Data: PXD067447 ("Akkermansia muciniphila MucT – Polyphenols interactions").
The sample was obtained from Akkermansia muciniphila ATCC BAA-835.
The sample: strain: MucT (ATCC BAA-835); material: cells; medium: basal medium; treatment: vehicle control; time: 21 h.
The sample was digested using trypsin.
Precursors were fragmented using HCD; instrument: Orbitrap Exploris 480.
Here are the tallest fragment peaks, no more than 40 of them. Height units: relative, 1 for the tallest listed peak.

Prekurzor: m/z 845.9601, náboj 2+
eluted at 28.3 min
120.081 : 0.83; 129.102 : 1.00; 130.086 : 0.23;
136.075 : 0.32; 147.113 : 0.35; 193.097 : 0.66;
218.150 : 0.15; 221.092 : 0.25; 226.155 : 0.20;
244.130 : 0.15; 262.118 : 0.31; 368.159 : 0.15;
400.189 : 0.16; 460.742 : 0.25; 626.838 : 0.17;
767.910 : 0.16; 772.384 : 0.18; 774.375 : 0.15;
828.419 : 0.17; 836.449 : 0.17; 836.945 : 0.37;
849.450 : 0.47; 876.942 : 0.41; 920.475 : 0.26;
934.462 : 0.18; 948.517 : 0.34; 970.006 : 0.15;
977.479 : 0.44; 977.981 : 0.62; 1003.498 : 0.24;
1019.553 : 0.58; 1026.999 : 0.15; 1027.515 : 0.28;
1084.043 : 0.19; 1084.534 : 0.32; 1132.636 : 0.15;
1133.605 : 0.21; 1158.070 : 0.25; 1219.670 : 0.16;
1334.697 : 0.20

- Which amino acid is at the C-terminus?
  Lysine, symbol K.

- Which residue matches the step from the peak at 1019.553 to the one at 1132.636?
  Spacing 113.083 -> leucine or isoleucine (L/I), residue mass 113.084.

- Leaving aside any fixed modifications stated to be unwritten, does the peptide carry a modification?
  Negative.

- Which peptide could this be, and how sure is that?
  GVSLDSLAVGEKSMVAK
Chance of being right: 0.99

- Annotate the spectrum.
  129.102 is a2+, 130.086 is y1-NH3+, 147.113 is y1+, 218.150 is y2+, 244.130 is b3+, 767.910 is y15++, 836.945 is precursor-H2O++, 849.450 is y8+, 948.517 is y9+, 1019.553 is y10+, 1132.636 is y11+, 1219.670 is y12+, 1334.697 is y13+